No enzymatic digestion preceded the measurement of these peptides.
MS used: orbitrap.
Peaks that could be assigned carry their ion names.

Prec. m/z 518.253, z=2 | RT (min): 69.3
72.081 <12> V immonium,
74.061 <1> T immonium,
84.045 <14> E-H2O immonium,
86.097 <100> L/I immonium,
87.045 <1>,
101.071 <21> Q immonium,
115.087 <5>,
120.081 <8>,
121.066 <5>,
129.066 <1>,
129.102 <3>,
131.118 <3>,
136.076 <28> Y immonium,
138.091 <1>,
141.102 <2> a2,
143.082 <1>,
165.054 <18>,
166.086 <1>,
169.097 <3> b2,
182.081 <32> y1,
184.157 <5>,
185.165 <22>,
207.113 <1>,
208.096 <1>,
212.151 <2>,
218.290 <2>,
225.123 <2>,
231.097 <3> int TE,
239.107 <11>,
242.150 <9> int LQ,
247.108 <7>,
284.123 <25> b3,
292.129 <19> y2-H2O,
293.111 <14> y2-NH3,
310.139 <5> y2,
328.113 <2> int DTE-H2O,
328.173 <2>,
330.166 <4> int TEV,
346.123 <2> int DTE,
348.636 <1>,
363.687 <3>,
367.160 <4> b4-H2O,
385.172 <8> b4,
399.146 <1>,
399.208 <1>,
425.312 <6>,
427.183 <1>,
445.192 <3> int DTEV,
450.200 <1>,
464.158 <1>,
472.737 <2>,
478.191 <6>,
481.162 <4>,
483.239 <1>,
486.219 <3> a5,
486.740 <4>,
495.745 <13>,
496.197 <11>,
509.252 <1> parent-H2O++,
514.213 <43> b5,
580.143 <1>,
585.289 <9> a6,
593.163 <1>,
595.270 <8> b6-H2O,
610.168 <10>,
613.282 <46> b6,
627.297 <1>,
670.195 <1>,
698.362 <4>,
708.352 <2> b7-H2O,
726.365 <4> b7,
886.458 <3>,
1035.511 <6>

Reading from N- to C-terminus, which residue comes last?
That is tyrosine (Y).

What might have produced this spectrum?
1. PADTEVLQY - near certain, 99%

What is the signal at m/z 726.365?
The peak at m/z 726.365 is b7: the first 7 residues (PADTEVL), charge 1+.

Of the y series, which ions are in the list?
y1 and y2.

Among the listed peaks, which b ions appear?
b2, b3, b4, b5, b6 and b7.

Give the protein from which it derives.
Macrophage immunometabolism regulator (MACIR, Q96GV9), residues 180 to 188.